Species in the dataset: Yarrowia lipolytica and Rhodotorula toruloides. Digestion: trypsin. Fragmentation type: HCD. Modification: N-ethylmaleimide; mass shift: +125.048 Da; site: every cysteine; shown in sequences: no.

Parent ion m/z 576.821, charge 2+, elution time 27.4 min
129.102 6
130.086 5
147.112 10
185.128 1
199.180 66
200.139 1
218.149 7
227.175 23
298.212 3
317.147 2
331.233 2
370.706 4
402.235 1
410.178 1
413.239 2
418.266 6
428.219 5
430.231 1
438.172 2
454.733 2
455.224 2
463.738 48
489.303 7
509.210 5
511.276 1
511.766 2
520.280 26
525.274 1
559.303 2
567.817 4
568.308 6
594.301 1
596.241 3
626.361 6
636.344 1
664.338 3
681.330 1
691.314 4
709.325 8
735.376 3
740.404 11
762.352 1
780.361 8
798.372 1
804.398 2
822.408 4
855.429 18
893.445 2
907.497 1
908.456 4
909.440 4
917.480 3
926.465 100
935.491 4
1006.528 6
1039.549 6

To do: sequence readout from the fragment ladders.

With a charge of 2+, the precursor at m/z 576.821 amounts to 1151.627 Da as a neutral molecule.

y series, read from the C-terminus, beginning at water plus a proton (19.018):
y1 147.112: +128.094 = K
y2 218.149: +71.037 = A
y3 331.233: +113.084 = L/I
y4 418.266: +87.033 = S
y5 489.303: +71.037 = A
y6 626.361: +137.058 = H
y7 740.404: +114.043 = N
y8 855.429: +115.025 = D
y9 926.465: +71.036 = A
y10 1039.549: +113.084 = L/I
The whole peptide (MH+) lies 113.09 above the last y ion, matching L/I

The b series goes from the N-terminus, and its starting value is a proton (1.007):
b2 227.175: +226.168 = perhaps L/I + L/I
b3 298.212: +71.037 = A
b4 413.239: +115.027 = D
b6 664.338: +251.099 = possibly H + N (order not shown)
b7 735.376: +71.038 = A
b8 822.408: +87.032 = S
b9 935.491: +113.083 = L/I
b10 1006.528: +71.037 = A
From the end of the b ladder to the whole peptide (MH+, less water): 128.10 = K

Answer: the peptide is LIADNHASLAK, with calculated mass 1151.630 Da. The ladders do not distinguish L from I.

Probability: 99%
Annotation: 129.10 is y1-H2O | 130.09 is y1-NH3 | 147.11 is y1 | 185.13 is internal-IA | 199.18 is a2 | 200.14 is y2-H2O | 218.15 is y2 | 227.18 is b2 | 298.21 is b3 | 331.23 is y3 | 370.71 is y7^2 | 410.18 is internal-NHAS | 413.24 is b4 | 418.27 is y4 | 428.22 is y8^2 | 438.17 is internal-ADNH | 454.73 is y9-H2O^2 | 455.22 is y9-NH3^2 | 463.74 is y9^2 | 489.30 is y5 | 511.28 is y10-H2O^2 | 511.77 is y10-NH3^2 | 520.28 is y10^2 | 567.82 is p-H2O^2 | 568.31 is p-NH3^2 | 626.36 is y6 | 636.34 is a6 | 664.34 is b6 | 735.38 is b7 | 740.40 is y7 | 804.40 is b8-H2O | 822.41 is b8 | 855.43 is y8 | 907.50 is a9 | 908.46 is y9-H2O | 909.44 is y9-NH3 | 917.48 is b9-H2O | 926.47 is y9 | 935.49 is b9 | 1006.53 is b10 | 1039.55 is y10